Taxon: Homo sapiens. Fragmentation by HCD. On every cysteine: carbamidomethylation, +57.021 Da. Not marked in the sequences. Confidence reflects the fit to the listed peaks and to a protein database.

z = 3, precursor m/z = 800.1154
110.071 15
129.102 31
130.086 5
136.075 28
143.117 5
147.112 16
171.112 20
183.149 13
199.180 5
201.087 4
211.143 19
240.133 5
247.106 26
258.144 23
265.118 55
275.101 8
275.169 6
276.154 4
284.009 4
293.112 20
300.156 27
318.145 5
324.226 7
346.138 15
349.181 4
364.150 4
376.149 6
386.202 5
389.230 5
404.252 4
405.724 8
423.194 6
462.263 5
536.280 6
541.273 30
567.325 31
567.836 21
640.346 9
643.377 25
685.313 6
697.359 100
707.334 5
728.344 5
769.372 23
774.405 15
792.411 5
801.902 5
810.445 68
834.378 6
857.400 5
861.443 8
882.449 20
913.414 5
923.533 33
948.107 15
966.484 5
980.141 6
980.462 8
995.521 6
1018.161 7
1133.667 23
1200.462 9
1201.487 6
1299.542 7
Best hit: [Acetyl]-DIESKNKHGLTPLLLGVHEQK
Confidence in the match: 0.90
Close rivals: none close
PTMs: acetylation on the N-terminus
Calculated monoisotopic mass: 2397.3016 Da
Cleavages seen: 8 of 20
Observed mass: 2397.324 Da
Peak assignments:
mz,ion
110.071,immonium H
129.102,y1-H2O+
130.086,y1-NH3+
147.112,y1+
258.144,y2-NH3+
275.169,y2+
324.226,int PLL
349.181,y6++
386.202,y3-H2O+
405.724,y7++
423.194,int GVHE
462.263,y8++
541.273,y4+
640.346,y5+
697.359,y6+
810.445,y7+
923.533,y8+
1133.667,y10+